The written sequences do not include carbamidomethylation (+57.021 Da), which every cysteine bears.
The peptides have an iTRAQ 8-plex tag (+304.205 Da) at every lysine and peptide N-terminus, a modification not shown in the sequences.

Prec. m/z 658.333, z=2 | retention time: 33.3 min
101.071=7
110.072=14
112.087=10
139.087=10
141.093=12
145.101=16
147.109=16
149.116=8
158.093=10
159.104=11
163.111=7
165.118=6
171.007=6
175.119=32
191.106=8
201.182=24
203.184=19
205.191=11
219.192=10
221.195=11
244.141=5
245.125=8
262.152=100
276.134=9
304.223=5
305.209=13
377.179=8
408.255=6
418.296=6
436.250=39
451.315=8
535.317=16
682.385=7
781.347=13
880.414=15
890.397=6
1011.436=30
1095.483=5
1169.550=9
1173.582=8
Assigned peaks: 262.152 -> y2, 436.250 -> b1, 175.119 -> y1, 535.317 -> b2, 880.414 -> y7, 781.347 -> y6, 158.093 -> y1-NH3, 112.087 -> imm. R-NH3, 276.134 -> int FQ, 245.125 -> y2-NH3, 377.179 -> y3, 101.071 -> imm. Q, 682.385 -> b3, 408.255 -> a1, 244.141 -> y2-H2O
Putative IDs: {"MVFQEN[Deamidated]SR": "almost certain"}
Chemical formula: C49[13C]7H90N15[15N]O18S | Calculated mass: 1314.6545 Da | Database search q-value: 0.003 | Observed mass: 1314.651 Da | Residues the ladder does not order: Q4-E5

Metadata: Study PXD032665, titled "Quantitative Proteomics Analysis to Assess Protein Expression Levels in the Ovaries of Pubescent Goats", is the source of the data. The sample comes from Capra hircus. Conditions of this sample: strain: Anhui white goat; material: ovary; itraq mix: prepubertal and pubertal ovaries. The protein sample was treated with trypsin for digestion. Acquisition instrument: Q Exactive HF.